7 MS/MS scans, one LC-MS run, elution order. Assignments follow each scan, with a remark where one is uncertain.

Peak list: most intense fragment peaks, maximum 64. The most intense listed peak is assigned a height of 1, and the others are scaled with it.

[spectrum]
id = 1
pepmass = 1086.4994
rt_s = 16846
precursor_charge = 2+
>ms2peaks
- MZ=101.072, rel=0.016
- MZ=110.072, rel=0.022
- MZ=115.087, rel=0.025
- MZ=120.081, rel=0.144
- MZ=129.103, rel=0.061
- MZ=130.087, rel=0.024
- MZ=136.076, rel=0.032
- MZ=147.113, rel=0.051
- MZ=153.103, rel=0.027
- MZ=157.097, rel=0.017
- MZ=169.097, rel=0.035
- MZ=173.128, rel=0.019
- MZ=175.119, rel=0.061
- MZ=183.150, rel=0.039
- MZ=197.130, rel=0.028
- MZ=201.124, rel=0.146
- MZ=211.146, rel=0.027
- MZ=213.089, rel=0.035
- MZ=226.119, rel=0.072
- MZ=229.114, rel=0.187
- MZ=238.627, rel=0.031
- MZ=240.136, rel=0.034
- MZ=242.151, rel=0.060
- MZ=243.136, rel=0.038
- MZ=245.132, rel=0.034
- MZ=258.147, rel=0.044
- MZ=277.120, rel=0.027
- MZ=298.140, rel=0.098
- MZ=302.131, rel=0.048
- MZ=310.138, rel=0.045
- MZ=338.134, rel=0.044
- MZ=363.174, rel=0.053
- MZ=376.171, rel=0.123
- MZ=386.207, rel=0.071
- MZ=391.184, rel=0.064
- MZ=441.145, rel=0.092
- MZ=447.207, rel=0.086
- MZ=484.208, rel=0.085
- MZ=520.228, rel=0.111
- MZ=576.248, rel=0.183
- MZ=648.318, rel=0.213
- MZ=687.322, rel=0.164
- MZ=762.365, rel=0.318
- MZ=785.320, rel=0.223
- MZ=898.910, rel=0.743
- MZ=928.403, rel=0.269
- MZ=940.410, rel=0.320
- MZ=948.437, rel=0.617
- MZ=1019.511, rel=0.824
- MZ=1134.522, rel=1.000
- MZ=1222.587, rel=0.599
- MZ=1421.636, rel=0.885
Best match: DIFPMFAESWWNKEDEK (near certain)
Assigned peaks:
immonium F 120.081
y1-H2O 129.103
y1-NH3 130.087
y1 147.113
a2 201.124
b2 229.114
y2-H2O 258.147
internal FPM 376.171
y3 391.184
internal PMFA 447.207
y4 520.228
internal PMFAE 576.248
y5 648.318
y6 762.365
y14^2 898.910
b15-NH3^2 940.410
y7 948.437
y8 1134.522
y11 1421.636

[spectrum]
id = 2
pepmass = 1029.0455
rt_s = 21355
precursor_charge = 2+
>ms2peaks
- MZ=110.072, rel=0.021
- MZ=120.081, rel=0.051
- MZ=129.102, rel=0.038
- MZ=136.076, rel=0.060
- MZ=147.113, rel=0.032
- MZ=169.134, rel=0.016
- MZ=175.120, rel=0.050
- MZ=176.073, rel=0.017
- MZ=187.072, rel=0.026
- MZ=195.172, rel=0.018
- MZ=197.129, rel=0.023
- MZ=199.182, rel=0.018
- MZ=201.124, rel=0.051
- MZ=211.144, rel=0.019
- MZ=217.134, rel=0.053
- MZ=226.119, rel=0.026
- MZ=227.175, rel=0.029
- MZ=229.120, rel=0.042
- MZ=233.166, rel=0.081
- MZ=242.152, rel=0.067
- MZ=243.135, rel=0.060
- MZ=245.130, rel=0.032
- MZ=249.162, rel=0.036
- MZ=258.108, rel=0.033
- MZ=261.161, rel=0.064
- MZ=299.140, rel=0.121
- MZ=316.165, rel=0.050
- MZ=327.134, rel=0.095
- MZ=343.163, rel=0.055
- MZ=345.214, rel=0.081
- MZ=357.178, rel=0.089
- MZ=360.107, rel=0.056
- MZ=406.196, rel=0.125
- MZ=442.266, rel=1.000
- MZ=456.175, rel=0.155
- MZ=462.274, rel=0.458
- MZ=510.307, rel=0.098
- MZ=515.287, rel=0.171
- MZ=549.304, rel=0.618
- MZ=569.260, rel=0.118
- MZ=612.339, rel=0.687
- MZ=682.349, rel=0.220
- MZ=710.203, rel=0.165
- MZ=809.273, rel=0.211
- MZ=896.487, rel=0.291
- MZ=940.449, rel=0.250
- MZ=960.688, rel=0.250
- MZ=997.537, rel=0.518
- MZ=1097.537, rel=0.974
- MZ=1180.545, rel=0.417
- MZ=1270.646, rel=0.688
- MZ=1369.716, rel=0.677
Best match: LFADAGLVC(+57.02)ITSFISPFAK (very likely)
Assigned peaks:
immonium F 120.081
y1-H2O 129.102
y1 147.113
y2-NH3 201.124
a2 233.166
internal AGL 242.152
internal ADA 258.108
b2 261.161
internal PFA 316.165
internal DAGL 357.178
y4 462.274
y5 549.304
y8 896.487
y9 997.537
y11 1270.646
y12 1369.716

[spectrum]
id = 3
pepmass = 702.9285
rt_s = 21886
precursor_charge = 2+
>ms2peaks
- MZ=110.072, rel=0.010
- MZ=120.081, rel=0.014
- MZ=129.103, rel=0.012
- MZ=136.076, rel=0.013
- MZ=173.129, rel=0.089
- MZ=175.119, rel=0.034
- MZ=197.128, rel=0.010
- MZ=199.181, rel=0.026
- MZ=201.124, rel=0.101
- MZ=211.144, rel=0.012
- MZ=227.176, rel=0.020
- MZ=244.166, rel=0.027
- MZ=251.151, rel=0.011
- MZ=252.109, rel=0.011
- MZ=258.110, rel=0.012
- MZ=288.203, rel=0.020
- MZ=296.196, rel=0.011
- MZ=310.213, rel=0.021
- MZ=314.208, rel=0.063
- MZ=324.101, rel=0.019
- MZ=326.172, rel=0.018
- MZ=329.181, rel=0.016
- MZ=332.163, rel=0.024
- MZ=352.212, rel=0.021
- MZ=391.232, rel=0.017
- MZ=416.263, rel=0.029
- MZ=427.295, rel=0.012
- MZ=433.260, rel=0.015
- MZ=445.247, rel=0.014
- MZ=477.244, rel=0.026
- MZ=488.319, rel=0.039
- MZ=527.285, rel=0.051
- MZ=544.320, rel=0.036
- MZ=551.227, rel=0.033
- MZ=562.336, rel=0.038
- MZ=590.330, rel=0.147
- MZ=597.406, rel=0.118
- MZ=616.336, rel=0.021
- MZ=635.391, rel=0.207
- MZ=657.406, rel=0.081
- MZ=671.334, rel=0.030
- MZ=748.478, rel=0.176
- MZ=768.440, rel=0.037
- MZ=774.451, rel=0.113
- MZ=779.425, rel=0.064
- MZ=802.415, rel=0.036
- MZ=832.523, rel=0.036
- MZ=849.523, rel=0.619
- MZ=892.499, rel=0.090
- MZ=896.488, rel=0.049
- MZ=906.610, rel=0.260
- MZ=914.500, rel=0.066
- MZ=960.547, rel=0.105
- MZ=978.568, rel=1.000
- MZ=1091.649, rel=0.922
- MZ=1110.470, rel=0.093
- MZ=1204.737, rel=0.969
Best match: TVLLETLFTVLR (near certain)
Assigned peaks:
immonium F 120.081
a2 173.129
y1 175.119
internal LL-CO 199.181
b2 201.124
internal LL 227.176
y2 288.203
b3-H2O 296.196
b3 314.208
y7-H2O^2 416.263
b4 427.295
y4 488.319
y5 635.391
y6 748.478
y7 849.523
y8-H2O 960.547
y8 978.568
y9 1091.649
y10 1204.737

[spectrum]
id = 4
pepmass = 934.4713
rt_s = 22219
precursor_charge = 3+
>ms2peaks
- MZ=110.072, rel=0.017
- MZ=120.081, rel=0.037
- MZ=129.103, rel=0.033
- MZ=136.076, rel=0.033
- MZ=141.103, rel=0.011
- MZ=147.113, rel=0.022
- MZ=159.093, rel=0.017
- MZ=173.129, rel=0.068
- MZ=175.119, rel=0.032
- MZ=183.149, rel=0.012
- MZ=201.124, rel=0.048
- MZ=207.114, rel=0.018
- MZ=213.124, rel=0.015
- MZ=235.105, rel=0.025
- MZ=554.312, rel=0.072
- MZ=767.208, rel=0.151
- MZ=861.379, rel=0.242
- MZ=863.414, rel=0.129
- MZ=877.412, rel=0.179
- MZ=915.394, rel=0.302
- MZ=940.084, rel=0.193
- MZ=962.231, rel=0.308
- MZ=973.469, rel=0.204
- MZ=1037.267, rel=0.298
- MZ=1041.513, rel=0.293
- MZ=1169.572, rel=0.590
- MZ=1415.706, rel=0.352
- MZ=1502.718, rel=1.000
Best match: TVASWGVDWIALSFVQSADDVHELR (very likely)
Assigned peaks:
immonium H 110.072
immonium F 120.081
immonium W 159.093
a2 173.129
y1 175.119
b2 201.124
y4 554.312
y9 1041.513
y10 1169.572
y12 1415.706
y13 1502.718

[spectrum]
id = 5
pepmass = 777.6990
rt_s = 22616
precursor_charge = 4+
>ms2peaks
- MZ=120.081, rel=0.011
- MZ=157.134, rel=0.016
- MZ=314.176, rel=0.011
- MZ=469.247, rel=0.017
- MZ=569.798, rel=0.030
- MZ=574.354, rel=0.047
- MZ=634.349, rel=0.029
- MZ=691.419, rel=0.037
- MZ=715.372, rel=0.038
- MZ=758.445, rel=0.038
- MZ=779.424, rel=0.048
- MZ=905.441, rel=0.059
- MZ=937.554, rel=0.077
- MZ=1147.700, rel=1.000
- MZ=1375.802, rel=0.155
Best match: ALSIESRPPIQEVIEAGAVPLFVQFLKR (toss-up)
Assigned peaks:
immonium F 120.081
a2 157.134
y9^2 574.354
y5 691.419
b14-H2O^2 758.445
y7 937.554
y9 1147.700

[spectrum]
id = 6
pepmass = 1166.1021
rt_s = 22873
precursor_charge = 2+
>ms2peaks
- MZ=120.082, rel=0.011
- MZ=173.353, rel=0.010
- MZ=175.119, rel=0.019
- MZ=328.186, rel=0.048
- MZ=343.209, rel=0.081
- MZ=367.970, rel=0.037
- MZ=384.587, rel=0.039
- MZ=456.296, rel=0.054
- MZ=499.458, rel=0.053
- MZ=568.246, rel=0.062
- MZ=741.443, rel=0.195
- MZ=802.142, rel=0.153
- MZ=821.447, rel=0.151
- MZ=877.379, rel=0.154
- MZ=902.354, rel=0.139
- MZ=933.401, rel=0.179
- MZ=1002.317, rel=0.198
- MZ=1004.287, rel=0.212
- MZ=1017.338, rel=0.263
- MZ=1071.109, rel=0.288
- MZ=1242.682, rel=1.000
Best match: LVDAEFEDAVSSIVDVWLPAR (very likely)
Assigned peaks:
immonium F 120.082
y1 175.119
b3 328.186
y3 343.209
y4 456.296
y6 741.443
y11 1242.682

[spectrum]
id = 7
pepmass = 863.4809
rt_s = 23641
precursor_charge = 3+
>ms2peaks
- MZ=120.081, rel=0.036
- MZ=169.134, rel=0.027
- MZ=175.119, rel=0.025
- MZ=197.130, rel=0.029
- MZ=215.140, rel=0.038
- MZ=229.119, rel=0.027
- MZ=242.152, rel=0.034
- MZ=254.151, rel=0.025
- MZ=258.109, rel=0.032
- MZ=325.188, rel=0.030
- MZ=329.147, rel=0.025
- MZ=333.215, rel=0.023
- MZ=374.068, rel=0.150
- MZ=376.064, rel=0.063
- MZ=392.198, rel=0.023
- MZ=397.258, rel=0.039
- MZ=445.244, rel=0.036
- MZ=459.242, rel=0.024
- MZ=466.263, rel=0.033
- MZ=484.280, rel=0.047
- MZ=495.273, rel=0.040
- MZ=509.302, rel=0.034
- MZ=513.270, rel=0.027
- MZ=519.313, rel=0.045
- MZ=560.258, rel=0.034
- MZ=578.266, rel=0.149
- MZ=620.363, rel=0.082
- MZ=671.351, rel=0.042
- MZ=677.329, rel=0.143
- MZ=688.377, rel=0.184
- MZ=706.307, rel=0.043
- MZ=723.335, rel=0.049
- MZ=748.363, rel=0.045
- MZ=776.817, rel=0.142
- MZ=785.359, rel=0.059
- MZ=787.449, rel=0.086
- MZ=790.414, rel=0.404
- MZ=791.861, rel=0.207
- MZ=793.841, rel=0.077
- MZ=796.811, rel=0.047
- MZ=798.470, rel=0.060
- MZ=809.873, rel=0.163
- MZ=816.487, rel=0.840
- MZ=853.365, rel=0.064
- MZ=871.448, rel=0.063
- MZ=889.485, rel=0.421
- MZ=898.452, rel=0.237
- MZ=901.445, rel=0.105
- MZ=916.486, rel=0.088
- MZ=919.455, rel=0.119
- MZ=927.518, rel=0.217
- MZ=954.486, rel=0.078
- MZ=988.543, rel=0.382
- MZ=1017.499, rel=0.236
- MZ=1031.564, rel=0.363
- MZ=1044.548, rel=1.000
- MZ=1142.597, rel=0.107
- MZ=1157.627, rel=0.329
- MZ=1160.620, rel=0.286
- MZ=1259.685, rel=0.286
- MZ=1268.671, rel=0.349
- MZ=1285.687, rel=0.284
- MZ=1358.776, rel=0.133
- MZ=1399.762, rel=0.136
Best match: ELPFFADVLVVVVESQPVTSVVSK (very likely)
Assigned peaks:
immonium F 120.081
a2 215.140
internal QPV 325.188
y3 333.215
internal PFF 392.198
internal PVTSV 484.280
y5 519.313
internal PFFAD 578.266
y6 620.363
internal PFFADV 677.329
y8-H2O 798.470
y8 816.487
b8-H2O 901.445
b8 919.455
y9-NH3 927.518
y10 1031.564
y11-H2O 1142.597
y11 1160.620
y12 1259.685
y13 1358.776

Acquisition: Organisms in this study: Homo sapiens and Toxoplasma gondii RH. Sample conditions: strain: RH AP2XII-1 mAID / AP2XI-2 mAID; material: infected human foreskin fibroblast cells; genotype: AP2XII-1 and AP2XI-2 conditional double knockdown (auxin-inducible degron); treatment: indole-3-acetic acid (AP2 depletion); time: 48 h; medium: DMEM with 10% fetal bovine serum. Digestion was done with trypsin. The peptides were measured on Q Exactive HF.